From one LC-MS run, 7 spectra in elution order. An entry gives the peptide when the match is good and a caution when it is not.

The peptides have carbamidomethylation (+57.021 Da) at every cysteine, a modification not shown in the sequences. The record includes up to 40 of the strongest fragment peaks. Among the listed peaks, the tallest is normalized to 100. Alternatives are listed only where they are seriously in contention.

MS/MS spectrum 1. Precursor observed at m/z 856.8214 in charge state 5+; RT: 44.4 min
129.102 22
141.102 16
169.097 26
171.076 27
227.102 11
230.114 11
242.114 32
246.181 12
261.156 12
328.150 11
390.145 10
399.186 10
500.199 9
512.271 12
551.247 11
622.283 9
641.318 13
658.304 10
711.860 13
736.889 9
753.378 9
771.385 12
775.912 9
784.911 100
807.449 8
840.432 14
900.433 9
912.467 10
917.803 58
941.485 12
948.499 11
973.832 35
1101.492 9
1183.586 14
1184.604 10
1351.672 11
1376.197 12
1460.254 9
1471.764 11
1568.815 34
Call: STAPETAIECTQAPAPASEDEKVVVEPPEGEEKVEKAEVK as its M+1 isotope 85%; or STAPETAIECTQ(+0.98)APAPASEDEKVVVEPPEGEEKVEKAEVK 5%
Deamidation and a 13C precursor both add about 1 Da.
Monoisotopic mass: 4278.0737 Da; Backbone bonds with an ion: 10 of 39; Protein's organism: Homo sapiens; Observed mass: 4279.071 Da (M+1 peak); Stretches of unproven order: S1-A7, C10-A13, P16-V23, V24-E26, P28-E38, V39-K40
Assigned peaks under the best match: y14^2+ = 784.911 | y25^3+ = 917.803 | y27^3+ = 973.832 | y14 = 1568.815 | b3-H2O = 242.114 | b2-H2O = 171.076 | internal AP = 169.097 | y1-H2O = 129.102 | internal AP-CO = 141.102 | y15-H2O^2+ = 840.432 | internal PETAIE = 641.318 | y26^3+ = 941.485 | y2 = 246.181 | b8 = 771.385 | internal PETAI = 512.271 | y25^2+ = 1376.197 | internal PET = 328.150 | internal PE = 227.102 | y13 = 1471.764 | y17^2+ = 948.499 | internal TQ = 230.114 | internal TAPE = 399.186 | internal CTQ = 390.145 | b7 = 658.304 | y27^2+ = 1460.254 | b8-H2O = 753.378 | y14-H2O^2+ = 775.912 | b9 = 900.433 | internal PASED = 500.199

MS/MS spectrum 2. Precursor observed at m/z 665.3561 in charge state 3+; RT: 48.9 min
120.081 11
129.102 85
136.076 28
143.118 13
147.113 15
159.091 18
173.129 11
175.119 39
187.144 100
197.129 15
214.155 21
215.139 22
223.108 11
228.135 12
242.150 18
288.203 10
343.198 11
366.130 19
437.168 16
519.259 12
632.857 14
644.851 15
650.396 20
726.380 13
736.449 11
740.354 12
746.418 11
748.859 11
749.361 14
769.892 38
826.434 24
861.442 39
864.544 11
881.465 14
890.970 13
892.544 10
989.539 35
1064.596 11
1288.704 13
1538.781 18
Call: TLQISYDALKDENSKLR 99%
Monoisotopic mass: 1993.0480 Da; Precursor mass error: -0.8 ppm; Backbone bonds with an ion: 10 of 16; Protein's organism: Homo sapiens; Observed mass: 1993.046 Da; Stretches of unproven order: T1-L2, D7-L9, E12-K15
Assigned peaks: a2 = 187.144 | y1 = 175.119 | y7 = 861.442 | y13^2+ = 769.892 | y8 = 989.539 | imm Y = 136.076 | y14^2+ = 826.434 | b2 = 215.139 | internal LQ-CO = 214.155 | internal SYD = 366.130 | internal LQ = 242.150 | y13 = 1538.781 | internal SYDA = 437.168 | b2-H2O = 197.129 | y11^2+ = 644.851 | y15-H2O^2+ = 881.465 | y12^2+ = 726.380 | b3 = 343.198 | y6 = 746.418 | y2 = 288.203

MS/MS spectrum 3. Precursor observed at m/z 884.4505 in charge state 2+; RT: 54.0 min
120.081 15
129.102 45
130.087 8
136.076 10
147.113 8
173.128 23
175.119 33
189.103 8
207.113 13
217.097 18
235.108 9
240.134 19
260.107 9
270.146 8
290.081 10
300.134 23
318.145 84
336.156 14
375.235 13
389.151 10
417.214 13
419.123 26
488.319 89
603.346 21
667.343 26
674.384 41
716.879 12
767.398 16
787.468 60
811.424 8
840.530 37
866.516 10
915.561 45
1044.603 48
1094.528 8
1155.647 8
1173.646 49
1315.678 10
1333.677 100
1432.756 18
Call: FSTVCEEKLADLSLR 99%
Monoisotopic mass: 1766.8873 Da; Precursor mass error: -0.5 ppm; Backbone bonds with an ion: 12 of 14; Protein's organism: Homo sapiens; Observed mass: 1766.886 Da; Stretches of unproven order: F1-S2, S13-L14
Assigned peaks: y11 = 1333.677 | y4 = 488.319 | b3-H2O = 318.145 | y7 = 787.468 | y10 = 1173.646 | y9 = 1044.603 | y8 = 915.561 | y6 = 674.384 | y1 = 175.119 | y11^2+ = 667.343 | internal CEE = 419.123 | y5 = 603.346 | b2-H2O = 217.097 | y12 = 1432.756 | y13^2+ = 767.398 | imm F = 120.081 | b3 = 336.156 | b4-H2O = 417.214 | y3 = 375.235 | a2 = 207.113 | y12^2+ = 716.879 | y11-H2O = 1315.678 | internal CE = 290.081 | internal VCE = 389.151 | b2 = 235.108 | internal VC = 260.107 | y10-H2O = 1155.647 | b9 = 1094.528

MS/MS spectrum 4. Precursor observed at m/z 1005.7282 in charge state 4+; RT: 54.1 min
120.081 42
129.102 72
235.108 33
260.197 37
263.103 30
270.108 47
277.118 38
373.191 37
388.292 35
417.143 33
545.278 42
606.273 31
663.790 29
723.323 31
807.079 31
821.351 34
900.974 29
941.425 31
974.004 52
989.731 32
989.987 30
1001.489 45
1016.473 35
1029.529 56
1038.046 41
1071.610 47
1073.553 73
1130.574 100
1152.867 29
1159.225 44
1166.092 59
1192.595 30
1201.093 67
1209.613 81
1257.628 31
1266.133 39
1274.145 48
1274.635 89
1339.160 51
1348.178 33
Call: DGPM(+15.99)KFEKDFDFESANAQFNKEEIDREFHNKLK 99%
Monoisotopic mass: 4018.8796 Da; Precursor mass error: +1.0 ppm; Backbone bonds with an ion: 16 of 32; Protein's organism: Homo sapiens; Observed mass: 4018.884 Da; Stretches of unproven order: D1-P3, F6-E7, K8-F10, F19-D25, R26-N30, L32-K33
Assigned peaks: y18^2+ = 1130.574 | y20^2+ = 1209.613 | y17^2+ = 1073.553 | y1-H2O = 129.102 | y20-NH3^2+ = 1201.093 | y19^2+ = 1166.092 | y16-NH3^2+ = 1029.529 | y15^2+ = 974.004 | y22-NH3^2+ = 1339.160 | y21^2+ = 1274.145 | y8 = 1071.610 | b3 = 270.108 | y28^3+ = 1159.225 | imm F = 120.081 | y16^2+ = 1038.046 | internal FE = 277.118 | internal PM(+15.99)K = 373.191 | y2 = 260.197 | y3 = 388.292 | b7 = 821.351 | b4 = 417.143 | internal DF-CO = 235.108 | precursor-CH4SO^4+ = 989.731 | b10^2+ = 606.273 | precursor-CH4SO^4+ isotope = 989.987 | internal DF = 263.103 | b11^2+ = 663.790

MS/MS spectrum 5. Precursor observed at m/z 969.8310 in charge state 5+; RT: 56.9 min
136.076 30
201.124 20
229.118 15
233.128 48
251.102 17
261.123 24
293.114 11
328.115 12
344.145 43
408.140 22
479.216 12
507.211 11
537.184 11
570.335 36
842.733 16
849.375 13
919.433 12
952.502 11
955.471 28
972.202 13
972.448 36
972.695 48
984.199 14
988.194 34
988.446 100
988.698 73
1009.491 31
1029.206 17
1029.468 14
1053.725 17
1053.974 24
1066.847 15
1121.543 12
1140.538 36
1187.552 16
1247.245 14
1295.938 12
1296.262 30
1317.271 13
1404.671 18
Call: VEDYEPYPDDGM(+15.99)GYGDYPKLPDRSQHERDPWYSWDQPGLR 60%
Observed mass: 4844.119 Da
Assigned peaks: b3 = 344.145 | y5 = 570.335 | y24^3+ = 1009.491 | imm Y = 136.076 | internal EDY = 408.140 | a2 = 201.124 | y11 = 1404.671 | b2 = 229.118 | y26^3+ = 1066.847 | y33^3+ = 1317.271 | a4 = 479.216 | y9 = 1121.543 | internal PDD = 328.115 | b4 = 507.211 | internal EDYE = 537.184

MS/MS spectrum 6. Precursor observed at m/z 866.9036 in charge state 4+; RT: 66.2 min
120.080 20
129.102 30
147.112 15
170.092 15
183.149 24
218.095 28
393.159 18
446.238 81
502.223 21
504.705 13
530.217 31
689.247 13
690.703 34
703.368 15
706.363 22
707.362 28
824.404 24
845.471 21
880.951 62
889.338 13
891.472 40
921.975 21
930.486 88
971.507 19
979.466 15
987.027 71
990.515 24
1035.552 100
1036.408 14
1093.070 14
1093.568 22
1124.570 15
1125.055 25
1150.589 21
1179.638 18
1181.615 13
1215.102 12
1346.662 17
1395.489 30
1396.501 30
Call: NMFHPM(+15.99)DFEDDPLVLNEIREDLRVECSK 90%
Monoisotopic mass: 3463.5847 Da; Precursor mass error: +0.2 ppm; Backbone bonds with an ion: 13 of 27; Protein's organism: Homo sapiens; Observed mass: 3463.585 Da; Stretches of unproven order: N1-F3, P5-D7, N16-D21, L22-S27
Assigned peaks: y17^2+ = 1035.552 | y15^2+ = 930.486 | y7^2+ = 446.238 | y16^2+ = 987.027 | y14^2+ = 880.951 | y7 = 891.472 | y17^3+ = 690.703 | b4 = 530.217 | b11 isotope = 1396.501 | b11 = 1395.489 | y1-H2O = 129.102 | a2 = 218.095 | y13^2+ = 824.404 | y18^2+ isotope = 1093.568 | y19^2+ = 1150.589 | a4 = 502.223 | y15-NH3^2+ = 921.975 | imm F = 120.080 | b3 = 393.159 | y1 = 147.112 | b8 = 1036.408 | y18^2+ = 1093.070 | b7 = 889.338 | b11-H2O^2+ = 689.247 | y20^2+ = 1215.102

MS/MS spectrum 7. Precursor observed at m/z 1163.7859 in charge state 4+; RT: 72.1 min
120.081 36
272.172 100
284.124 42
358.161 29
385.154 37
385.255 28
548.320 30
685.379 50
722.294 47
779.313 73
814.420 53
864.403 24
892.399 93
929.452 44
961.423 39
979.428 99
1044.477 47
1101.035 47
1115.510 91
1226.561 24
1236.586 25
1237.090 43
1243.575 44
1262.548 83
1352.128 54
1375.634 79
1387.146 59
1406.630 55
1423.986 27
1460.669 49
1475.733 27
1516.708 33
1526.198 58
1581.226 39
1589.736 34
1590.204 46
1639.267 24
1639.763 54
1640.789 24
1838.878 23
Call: (-17.03)-QLCAEHGISPEGIVEEFATEGTDRKDVFFYQADDEHYIPR 99%
Monoisotopic mass: 4651.1238 Da; Precursor mass error: -2.0 ppm; Backbone bonds with an ion: 21 of 39; Observed mass: 4651.114 Da; Stretches of unproven order: Q1-C3, A4-H6, P10-G12, A18-E20, G21-F29, P39-R40
Assigned peaks: y2 = 272.172 | b9 = 979.428 | b8 = 892.399 | y9 = 1115.510 | b12 = 1262.548 | b13 = 1375.634 | b7 = 779.313 | y23^2+ = 1387.146 | y11 = 1406.630 | y27^2+ isotope = 1639.763 | y6 = 814.420 | y5 = 685.379 | y24^2+ = 1460.669 | y8 = 1044.477 | b6 = 722.294 | y7 = 929.452 | y10 = 1243.575 | y20^2+ isotope = 1237.090 | internal PEG = 284.124 | b9-H2O = 961.423 | y26-NH3^2+ = 1581.226 | b3 = 385.154 | imm F = 120.081 | y26^2+ = 1589.736 | y25-NH3^2+ = 1516.708 | y4 = 548.320 | internal VEE = 358.161 | y3 = 385.255 | y20^2+ = 1236.586 | a8 = 864.403 | y27^2+ = 1639.267

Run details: Sample organism: Homo sapiens. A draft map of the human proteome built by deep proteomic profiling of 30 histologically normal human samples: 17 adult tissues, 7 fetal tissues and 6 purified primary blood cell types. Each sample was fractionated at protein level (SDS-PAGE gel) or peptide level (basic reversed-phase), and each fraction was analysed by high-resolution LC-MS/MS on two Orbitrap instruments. enzyme=trypsin. Fragmentation: HCD.